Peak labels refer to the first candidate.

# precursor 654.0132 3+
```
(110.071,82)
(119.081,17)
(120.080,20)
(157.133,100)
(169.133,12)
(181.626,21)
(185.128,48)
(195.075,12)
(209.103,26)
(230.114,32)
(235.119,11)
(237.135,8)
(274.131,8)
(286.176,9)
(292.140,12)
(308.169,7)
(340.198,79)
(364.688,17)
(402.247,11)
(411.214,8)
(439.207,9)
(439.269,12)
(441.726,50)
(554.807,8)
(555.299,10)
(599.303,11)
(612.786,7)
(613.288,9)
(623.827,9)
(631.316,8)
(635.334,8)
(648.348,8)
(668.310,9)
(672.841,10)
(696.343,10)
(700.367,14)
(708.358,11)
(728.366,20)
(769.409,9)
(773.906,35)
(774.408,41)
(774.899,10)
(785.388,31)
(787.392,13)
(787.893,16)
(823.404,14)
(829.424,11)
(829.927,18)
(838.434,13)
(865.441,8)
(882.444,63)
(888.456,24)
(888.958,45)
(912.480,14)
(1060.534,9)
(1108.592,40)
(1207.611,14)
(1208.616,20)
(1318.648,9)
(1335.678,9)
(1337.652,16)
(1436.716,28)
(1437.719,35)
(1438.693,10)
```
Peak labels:
m/z 340.198: y3 +HAL
m/z 439.269: y4 +V
m/z 912.480: y9
m/z 1108.592: y11 +PV
m/z 554.807: y11²⁺
m/z 700.367: y14²⁺ +GPH
m/z 773.906: y15²⁺ +F
m/z 888.456: y17²⁺ +TQ
m/z 185.128: b2 +AL
m/z 286.176: b3 +T
m/z 1337.652: b13
m/z 829.424: y16-NH3²⁺
m/z 696.343: b14-NH3²⁺
m/z 157.133: a2
m/z 648.348: precursor-NH3³⁺
m/z 209.103: int. HA
m/z 230.114: int. TQ
m/z 235.119: int. PH
m/z 237.135: int. VH
m/z 292.140: int. GPH
m/z 308.169: int. VHA
m/z 439.207: int. FGPH
m/z 110.071: Imm-H
m/z 120.080: Imm-F
m/z 774.408: y15²⁺ M+1
m/z 829.927: y16-NH3²⁺ M+1
m/z 888.958: y17²⁺ M+1
Assignment: ALTQFGPHPVSSDALVHAL (very high)
Chemical formula: C89H138N24O26 | Calculated mass: 1959.0214 Da | Explained intensity: 56% | Bond coverage: 9 of 18 | Termini: one end was not made by the enzyme

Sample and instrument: The material is from Arabidopsis thaliana. Sample details: genotype: DCS2 overexpression (YFP tag); treatment: immunoprecipitation bait DCS2 (YFP tag). The proteins had been digested by trypsin. The mass spectrometer used was Orbitrap Fusion, with HCD as the fragmentation method.